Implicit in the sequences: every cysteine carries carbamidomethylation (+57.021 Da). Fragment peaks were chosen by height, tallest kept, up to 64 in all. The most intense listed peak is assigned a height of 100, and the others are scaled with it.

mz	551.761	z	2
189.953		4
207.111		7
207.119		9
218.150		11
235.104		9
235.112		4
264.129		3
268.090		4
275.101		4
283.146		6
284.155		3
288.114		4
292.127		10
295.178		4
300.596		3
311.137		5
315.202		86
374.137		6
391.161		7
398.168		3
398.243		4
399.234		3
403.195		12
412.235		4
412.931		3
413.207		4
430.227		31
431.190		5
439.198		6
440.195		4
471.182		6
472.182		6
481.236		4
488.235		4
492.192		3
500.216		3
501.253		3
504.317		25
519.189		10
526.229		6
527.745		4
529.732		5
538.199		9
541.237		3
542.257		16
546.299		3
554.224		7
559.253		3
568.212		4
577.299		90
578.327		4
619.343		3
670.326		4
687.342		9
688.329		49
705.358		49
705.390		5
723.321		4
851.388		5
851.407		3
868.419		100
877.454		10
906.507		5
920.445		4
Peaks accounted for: 207.111: a(2), 218.150: y(2), 235.104: b(2), 283.146: internal FY-28, 292.127: internal YQ, 311.137: internal FY, 315.202: y(3), 391.161: internal QFD, 398.168: b(3), 413.207: y(4)-17, 430.227: y(4), 431.190: internal FDPA, 439.198: internal FYQ, 526.229: b(4), 554.224: internal YQFD, 577.299: y(5), 687.342: y(6)-18, 688.329: y(6)-17, 705.358: y(6), 851.388: y(7)-17, 868.419: y(7)
Peptide: SFYQFDPAK [high]
Backbone bonds with an ion: 6 of 8 | Source protein: C-8 sterol isomerase erg2 (erg2, P87113) | Order taken from the database: S1-F2, A8-K9

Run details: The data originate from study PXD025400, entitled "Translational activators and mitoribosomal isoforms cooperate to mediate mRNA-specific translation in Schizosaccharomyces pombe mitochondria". The biological material was derived from Schizosaccharomyces pombe 927. Digestion: trypsin. The experiment used timsTOF Pro as its mass spectrometer.